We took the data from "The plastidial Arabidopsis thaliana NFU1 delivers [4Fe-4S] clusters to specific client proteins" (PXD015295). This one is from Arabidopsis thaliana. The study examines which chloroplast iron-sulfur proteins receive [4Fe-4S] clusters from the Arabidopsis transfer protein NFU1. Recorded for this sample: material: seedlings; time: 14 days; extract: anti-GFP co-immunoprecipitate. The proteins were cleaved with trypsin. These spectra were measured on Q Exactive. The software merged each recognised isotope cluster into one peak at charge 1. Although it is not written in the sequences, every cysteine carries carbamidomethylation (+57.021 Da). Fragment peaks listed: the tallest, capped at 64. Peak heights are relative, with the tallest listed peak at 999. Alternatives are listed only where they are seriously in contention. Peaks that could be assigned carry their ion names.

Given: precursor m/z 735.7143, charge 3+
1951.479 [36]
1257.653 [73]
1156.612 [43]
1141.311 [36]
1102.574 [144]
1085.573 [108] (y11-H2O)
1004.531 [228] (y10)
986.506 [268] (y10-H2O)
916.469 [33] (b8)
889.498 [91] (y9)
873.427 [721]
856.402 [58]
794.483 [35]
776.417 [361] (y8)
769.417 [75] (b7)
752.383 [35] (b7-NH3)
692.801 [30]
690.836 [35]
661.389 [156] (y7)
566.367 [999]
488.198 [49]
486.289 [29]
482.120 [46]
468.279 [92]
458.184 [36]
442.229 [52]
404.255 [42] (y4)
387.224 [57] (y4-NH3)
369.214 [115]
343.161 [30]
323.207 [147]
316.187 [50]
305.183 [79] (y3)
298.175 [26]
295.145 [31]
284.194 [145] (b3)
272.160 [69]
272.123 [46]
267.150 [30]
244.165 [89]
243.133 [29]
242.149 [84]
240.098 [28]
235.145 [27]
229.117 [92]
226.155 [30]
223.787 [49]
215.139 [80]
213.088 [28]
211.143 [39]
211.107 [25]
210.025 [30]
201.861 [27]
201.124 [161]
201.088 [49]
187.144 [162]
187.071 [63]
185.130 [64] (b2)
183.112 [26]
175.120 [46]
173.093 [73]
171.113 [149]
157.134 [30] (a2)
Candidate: IAVIENEFGEVDIDGSLVASK
Confidence: 0.99
Alternatives: none
Chemical formula: C97H157N23O35; Explained intensity: 29%; Backbone bonds with an ion: 10 of 20; Order not shown by the fragments: I1-A2, I4-E7, G9-V11, G15-L17, A19-K21